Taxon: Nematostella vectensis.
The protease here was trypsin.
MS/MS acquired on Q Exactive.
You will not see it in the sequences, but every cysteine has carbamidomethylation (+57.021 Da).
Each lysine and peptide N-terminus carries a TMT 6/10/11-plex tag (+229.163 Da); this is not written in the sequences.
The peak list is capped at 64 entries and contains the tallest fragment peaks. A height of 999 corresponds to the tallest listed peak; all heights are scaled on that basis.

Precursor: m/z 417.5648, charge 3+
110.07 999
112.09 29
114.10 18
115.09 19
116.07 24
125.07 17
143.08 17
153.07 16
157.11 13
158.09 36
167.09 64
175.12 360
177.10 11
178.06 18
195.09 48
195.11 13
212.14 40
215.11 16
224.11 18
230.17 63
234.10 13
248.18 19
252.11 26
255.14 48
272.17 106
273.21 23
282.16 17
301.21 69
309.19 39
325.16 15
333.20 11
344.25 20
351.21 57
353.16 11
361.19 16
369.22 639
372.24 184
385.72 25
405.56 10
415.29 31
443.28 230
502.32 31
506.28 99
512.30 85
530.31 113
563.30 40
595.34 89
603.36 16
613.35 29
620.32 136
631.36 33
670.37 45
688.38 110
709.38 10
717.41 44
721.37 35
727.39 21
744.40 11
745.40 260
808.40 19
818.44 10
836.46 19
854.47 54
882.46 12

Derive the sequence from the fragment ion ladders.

At charge 3+, a precursor m/z of 417.5648 gives a neutral mass of 1249.673 Da.

y ions, from the C-terminus, starting at water plus a proton (19.018):
y1 175.12: +156.10 = R
y2 272.17: +97.05 = P
y3 369.22: +97.05 = P
y4 506.28: +137.06 = H
y5 563.30: +57.02 = G
y6 620.32: +57.02 = G
y7 721.37: +101.05 = T
y8 808.40: +87.03 = S
Final y -> MH+: 442.28 = a gap (could be G + R, or N + V, after taking off the terminal +229.16, in either order)

Series: b; read from: N-terminus; start: a proton (1.007):
b1 301.21: +300.20 = A with the terminal +229.16
b2 372.24: +71.03 = A
b3 443.28: +71.04 = A
b4 530.31: +87.03 = S
b5 631.36: +101.05 = T
b6 688.38: +57.02 = G
b7 745.40: +57.02 = G
b8 882.46: +137.06 = H
MH+ - H2O - last b ion: 350.21 = an unresolved gap

The peptide in the match is AAASTGGHPPR, at 1249.673 Da by calculation.

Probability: 99%
Ions assigned: Imm-H 110.07, Imm-R-17 112.09, internal AA-28 115.09, internal AA 143.08, y1-18 157.11, y1-17 158.09, internal GH-28 167.09, y1 175.12, internal GH 195.09, internal PP 195.11, intact tag 230.17, internal GGH 252.11, y2-17 255.14, y2 272.17, a1 273.21, y5(2+) 282.16, b1 301.21, a2 344.25, y3-18 351.21, internal TGGH 353.16, y7(2+) 361.19, y3 369.22, b2 372.24, a3 415.29, b3 443.28, a4 502.32, y4 506.28, b4-18 512.30, b4 530.31, y5 563.30, a5 603.36, b5-18 613.35, y6 620.32, b5 631.36, b6-18 670.37, b6 688.38, a7 717.41, y7 721.37, b7-18 727.39, b7 745.40, y8 808.40, a8 854.47, b8 882.46